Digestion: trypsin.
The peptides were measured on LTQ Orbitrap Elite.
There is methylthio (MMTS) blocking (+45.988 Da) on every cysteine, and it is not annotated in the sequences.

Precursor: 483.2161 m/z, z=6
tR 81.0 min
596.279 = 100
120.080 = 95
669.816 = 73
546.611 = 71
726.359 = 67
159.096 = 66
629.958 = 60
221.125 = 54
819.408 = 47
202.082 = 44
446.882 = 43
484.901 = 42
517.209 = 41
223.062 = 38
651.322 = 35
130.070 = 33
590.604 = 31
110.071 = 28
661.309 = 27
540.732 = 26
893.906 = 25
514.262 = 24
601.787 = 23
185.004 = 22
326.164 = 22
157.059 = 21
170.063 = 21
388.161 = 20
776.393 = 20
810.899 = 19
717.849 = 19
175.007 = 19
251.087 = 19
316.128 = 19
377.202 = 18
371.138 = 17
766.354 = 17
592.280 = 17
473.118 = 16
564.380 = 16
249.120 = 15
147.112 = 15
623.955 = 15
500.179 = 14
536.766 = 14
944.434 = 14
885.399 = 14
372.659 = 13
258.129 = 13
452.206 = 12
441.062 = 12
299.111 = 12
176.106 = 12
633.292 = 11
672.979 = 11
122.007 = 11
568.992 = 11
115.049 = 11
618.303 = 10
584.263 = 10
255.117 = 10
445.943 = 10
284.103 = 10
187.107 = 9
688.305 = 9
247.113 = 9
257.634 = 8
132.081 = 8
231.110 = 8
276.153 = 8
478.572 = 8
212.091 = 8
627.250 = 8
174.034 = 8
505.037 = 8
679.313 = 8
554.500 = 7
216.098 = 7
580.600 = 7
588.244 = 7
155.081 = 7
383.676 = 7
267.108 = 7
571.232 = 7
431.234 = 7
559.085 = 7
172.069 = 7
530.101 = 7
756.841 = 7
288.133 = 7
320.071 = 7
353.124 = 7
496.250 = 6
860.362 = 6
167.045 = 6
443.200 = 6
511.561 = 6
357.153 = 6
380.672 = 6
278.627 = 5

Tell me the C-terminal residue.
K, that is, lysine.

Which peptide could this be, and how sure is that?
SNWEAGNTFTCSVLHEGLHNHHTEK 99%

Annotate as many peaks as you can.
110.07 is imm(H) | 120.08 is imm(F) | 130.07 is y2-NH3 2+ | 147.11 is y1 | 187.11 is int(SV) | 202.08 is b2 | 216.10 is int(NT) | 249.12 is y4-NH3 2+ | 257.63 is y4 2+ | 267.11 is int(HE) | 276.15 is y2 | 288.13 is int(WE-CO) | 316.13 is int(WE) | 326.16 is y5 2+ | 371.14 is b3-NH3 | 377.20 is y3 | 388.16 is b3 | 443.20 is y7-NH3 2+ | 446.88 is y11 3+ | 496.25 is y4-H2O | 500.18 is b4-NH3 | 514.26 is y4 | 517.21 is b4 | 536.77 is y9 2+ | 546.61 is y14 3+ | 588.24 is b5 | 592.28 is y10-H2O 2+ | 596.28 is y15 3+ | 627.25 is b6-H2O | 629.96 is y16 3+ | 651.32 is y5 | 661.31 is y11-NH3 2+ | 669.82 is y11 2+ | 717.85 is y12-NH3 2+ | 726.36 is y12 2+ | 810.90 is y14-NH3 2+ | 819.41 is y14 2+ | 860.36 is b8 | 885.40 is y7-NH3 | 893.91 is y15 2+ | 944.43 is y16 2+

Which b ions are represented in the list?
b2, b3, b4, b5 and b8.

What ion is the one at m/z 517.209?
The ion observed at m/z 517.209 is b4. It represents the first 4 residues (SNWE), charge 1+.

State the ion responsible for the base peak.
The signal at m/z 596.279 corresponds to y15 3+, namely the last 15 residues (CSVLHEGLHNHHTEK), charge 3+.

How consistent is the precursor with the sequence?
Against the calculated m/z of 483.2183, the error is -4.5 ppm.